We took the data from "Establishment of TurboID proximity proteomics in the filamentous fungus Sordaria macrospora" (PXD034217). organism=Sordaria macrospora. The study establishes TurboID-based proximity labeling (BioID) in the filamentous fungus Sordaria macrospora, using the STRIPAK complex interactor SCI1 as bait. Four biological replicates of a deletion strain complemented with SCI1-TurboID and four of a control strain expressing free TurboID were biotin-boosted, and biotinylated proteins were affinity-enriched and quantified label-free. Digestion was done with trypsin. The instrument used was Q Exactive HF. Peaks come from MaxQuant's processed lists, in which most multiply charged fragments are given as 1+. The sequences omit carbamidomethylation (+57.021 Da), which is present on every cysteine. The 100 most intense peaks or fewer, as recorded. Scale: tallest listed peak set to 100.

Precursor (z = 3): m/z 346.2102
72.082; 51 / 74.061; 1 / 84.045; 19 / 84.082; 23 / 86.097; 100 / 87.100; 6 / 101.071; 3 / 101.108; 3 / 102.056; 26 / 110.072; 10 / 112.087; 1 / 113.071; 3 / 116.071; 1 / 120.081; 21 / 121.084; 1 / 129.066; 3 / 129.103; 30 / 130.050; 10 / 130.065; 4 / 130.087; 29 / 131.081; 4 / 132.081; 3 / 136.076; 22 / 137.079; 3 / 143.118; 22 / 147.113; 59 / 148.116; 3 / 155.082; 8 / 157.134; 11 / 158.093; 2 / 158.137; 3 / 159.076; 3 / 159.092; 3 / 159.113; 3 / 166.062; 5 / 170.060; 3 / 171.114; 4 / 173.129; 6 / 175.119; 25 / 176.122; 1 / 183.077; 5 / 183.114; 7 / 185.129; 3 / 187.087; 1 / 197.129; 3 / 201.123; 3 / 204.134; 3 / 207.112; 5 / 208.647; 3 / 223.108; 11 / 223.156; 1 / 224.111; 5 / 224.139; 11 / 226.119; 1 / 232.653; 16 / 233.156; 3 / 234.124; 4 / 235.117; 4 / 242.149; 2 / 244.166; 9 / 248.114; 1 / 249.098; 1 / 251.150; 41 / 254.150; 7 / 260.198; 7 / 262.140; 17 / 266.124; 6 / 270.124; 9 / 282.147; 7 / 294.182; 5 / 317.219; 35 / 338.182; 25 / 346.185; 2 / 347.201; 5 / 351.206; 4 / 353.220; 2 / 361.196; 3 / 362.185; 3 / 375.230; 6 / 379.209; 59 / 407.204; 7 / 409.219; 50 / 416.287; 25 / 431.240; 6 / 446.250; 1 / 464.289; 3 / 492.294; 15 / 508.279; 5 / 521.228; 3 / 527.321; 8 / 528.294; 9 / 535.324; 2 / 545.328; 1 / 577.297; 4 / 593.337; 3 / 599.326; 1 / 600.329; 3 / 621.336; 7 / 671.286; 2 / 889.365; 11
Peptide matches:
1. IHQLEVGIK [near certain, 99%]
Elemental formula: C47H81N13O13
Bond coverage: 7 of 8
Source protein: Pyruvate carboxylase (SMACR_05967, A0A8S8ZUM7)
Position in protein: 656-664
Neutral mass: 1035.609 Da
Specificity: one end was not made by the enzyme
Order not fixed by the main ion series: I1-H2
Peak labels:
| m/z | ion |
|---|---|
| 72.082 | imm. V |
| 74.061 | y1++ |
| 84.045 | imm. E-H2O |
| 84.082 | imm. K-NH3 |
| 86.097 | imm. L/I |
| 87.100 | imm. L/I iso1 |
| 101.071 | imm. Q |
| 101.108 | imm. K |
| 102.056 | imm. E |
| 110.072 | imm. H |
| 129.103 | y1-H2O |
| 130.087 | y1-NH3 |
| 143.118 | GI-CO internal |
| 147.113 | y1 |
| 148.116 | y1 iso1 |
| 159.113 | y3++ |
| 171.114 | GI internal |
| 208.647 | y4++ |
| 223.156 | a2 |
| 242.149 | QL internal |
| 251.150 | b2 |
| 260.198 | y2 |
| 266.124 | HQ internal |
| 317.219 | y3 |
| 361.196 | b3-H2O |
| 362.185 | b3-NH3 |
| 379.209 | b3 |
| 416.287 | y4 |
| 492.294 | b4 |
| 527.321 | y5-H2O |
| 545.328 | y5 |
| 593.337 | a5 |
| 621.336 | b5 |